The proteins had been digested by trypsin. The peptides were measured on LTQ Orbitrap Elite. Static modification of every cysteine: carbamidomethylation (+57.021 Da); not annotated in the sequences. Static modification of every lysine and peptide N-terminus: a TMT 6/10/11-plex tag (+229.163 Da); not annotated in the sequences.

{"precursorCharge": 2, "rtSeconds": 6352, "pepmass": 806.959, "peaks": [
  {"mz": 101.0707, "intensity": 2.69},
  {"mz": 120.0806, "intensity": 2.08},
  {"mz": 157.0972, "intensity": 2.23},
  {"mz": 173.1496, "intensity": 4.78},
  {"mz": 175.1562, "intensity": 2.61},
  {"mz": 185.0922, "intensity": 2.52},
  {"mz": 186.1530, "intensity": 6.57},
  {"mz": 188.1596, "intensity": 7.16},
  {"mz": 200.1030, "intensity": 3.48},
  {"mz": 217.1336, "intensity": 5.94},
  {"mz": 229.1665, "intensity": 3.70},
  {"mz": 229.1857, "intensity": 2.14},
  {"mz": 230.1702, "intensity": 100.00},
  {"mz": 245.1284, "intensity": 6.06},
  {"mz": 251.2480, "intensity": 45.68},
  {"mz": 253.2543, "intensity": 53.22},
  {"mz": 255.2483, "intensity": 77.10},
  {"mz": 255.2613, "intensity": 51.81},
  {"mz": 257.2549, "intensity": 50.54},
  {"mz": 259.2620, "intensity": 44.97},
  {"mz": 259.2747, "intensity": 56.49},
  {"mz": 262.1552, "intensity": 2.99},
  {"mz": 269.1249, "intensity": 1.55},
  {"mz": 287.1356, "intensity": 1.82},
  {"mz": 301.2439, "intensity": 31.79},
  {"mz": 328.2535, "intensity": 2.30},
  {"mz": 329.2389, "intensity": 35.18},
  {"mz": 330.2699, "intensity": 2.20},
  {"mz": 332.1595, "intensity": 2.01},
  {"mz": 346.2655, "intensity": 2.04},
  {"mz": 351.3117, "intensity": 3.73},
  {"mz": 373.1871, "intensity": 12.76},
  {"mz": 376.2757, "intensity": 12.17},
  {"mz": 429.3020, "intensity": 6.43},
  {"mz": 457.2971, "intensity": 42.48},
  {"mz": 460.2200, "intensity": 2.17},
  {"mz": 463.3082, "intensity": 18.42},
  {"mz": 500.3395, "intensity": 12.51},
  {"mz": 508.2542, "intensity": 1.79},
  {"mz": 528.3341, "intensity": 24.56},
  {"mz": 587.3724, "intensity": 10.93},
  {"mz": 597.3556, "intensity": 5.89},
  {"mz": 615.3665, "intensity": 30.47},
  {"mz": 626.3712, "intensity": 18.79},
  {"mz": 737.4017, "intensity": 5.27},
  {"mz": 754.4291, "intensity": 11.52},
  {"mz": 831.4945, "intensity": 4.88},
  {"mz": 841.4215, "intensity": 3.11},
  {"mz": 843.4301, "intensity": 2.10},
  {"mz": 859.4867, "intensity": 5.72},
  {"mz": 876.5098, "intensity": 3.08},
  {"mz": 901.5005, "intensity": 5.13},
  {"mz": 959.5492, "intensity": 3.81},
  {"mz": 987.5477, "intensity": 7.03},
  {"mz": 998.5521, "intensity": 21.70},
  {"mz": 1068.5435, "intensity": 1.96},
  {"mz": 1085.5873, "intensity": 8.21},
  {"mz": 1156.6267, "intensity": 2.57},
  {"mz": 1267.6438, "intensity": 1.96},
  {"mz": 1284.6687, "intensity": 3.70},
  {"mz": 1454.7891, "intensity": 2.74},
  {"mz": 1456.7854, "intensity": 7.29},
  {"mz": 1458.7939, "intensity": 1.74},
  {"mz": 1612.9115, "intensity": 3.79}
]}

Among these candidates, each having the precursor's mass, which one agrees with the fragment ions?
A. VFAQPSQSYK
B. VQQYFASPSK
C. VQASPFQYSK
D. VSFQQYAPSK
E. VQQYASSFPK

C - VQASPFQYSK.

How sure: 99%
Assignments: immonium Q at 101.0707 | immonium F at 120.0806 | tag ion at 230.1702 | int(QAS-H2O) at 269.1249 | int(QAS) at 287.1356 | a1 at 301.2439 | b1 at 329.2389 | int(SPF) at 332.1595 | int(PFQ) at 373.1871 | y1 at 376.2757 | a2 at 429.3020 | b2 at 457.2971 | int(SPFQ) at 460.2200 | y2 at 463.3082 | a3 at 500.3395 | b3 at 528.3341 | a4 at 587.3724 | b4-H2O at 597.3556 | b4 at 615.3665 | y3 at 626.3712 | y4-NH3 at 737.4017 | y4 at 754.4291 | a6 at 831.4945 | b6 at 859.4867 | y5 at 901.5005 | a7 at 959.5492 | b7 at 987.5477 | y6 at 998.5521 | y7 at 1085.5873 | y8 at 1156.6267 | y9-NH3 at 1267.6438 | y9 at 1284.6687 | p at 1612.9115